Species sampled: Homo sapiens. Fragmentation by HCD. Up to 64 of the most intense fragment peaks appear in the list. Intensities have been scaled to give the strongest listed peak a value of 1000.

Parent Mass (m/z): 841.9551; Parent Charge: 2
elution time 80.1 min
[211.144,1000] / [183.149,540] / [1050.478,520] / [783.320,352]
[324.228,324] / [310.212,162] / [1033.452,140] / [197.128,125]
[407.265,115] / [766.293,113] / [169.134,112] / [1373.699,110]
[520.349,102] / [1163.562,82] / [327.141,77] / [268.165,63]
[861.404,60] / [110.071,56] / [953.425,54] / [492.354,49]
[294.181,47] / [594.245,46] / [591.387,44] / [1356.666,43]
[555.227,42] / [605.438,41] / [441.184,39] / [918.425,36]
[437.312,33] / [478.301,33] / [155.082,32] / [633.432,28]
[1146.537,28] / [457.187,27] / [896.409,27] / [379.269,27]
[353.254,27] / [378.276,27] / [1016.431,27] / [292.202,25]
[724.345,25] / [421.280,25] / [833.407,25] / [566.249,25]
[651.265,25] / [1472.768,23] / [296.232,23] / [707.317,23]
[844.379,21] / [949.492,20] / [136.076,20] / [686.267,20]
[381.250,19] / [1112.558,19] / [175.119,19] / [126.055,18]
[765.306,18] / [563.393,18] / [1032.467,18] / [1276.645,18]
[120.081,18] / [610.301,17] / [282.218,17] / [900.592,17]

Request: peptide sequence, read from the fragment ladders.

Charge 2+ and m/z 841.9551 put the neutral mass of the precursor at 1681.896 Da.

Take water plus a proton (19.018) as the start and read the y series from the C-terminus:
y ion 327.141: +308.123 = an unassigned stretch
y ion 441.184: +114.043 = N
y ion 555.227: +114.043 = N
y ion 686.267: +131.040 = M
y ion 783.320: +97.053 = P
y ion 896.409: +113.089 = L/I
y ion 953.425: +57.016 = G
y ion 1050.478: +97.053 = P
y ion 1163.562: +113.084 = L/I
y ion 1276.645: +113.083 = L/I
y ion 1373.699: +97.054 = P
y ion 1472.768: +99.069 = V
From the last y ion to the whole peptide (MH+): 210.13 = a gap, perhaps L/I + P

b series, read from the N-terminus, starting from a proton (1.007):
b2 211.144: +210.137 = a gap, perhaps L/I + P
b3 310.212: +99.068 = V
b4 407.265: +97.053 = P
b5 520.349: +113.084 = L/I
b6 633.432: +113.083 = L/I
b ion 900.592: +267.160 = an unassigned stretch

Partial sequence: [210.137 Da]VPLLPGLPMNN[308.123 Da]. Leu and Ile weigh the same, so both are written L.

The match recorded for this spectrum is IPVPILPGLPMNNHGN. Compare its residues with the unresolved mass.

- IP: calculated 210.137, observed 210.137
- HGN: calculated 308.123, observed 308.123
Total: 1681.897 Da calculated, 1681.896 Da from the precursor.

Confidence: 0.99
Peak identities:
ion	m/z
immonium H	110.071
int. PG	155.082
int. PV-CO	169.134
a2	183.149
int. PV	197.128
b2	211.144
int. LPG	268.165
a3	282.218
b3-H2O	292.202
int. PVP	294.181
b3	310.212
int. PIL	324.228
y3	327.141
a4	379.269
int. ILPG	381.250
b4	407.265
int. PILP	421.280
y4	441.184
int. PMNN	457.187
int. PILPG	478.301
a5	492.354
b5	520.349
y5	555.227
int. PILPGL	591.387
int. PMNNH	594.245
a6	605.438
int. PGLPMN	610.301
b6	633.432
int. PMNNHG	651.265
y6	686.267
y7-NH3	766.293
y7	783.320
y8	896.409
b9	900.592
y9	953.425
y10-NH3	1033.452
y10	1050.478
y11-NH3	1146.537
y11	1163.562
y12	1276.645
y13-NH3	1356.666
y13	1373.699
y14	1472.768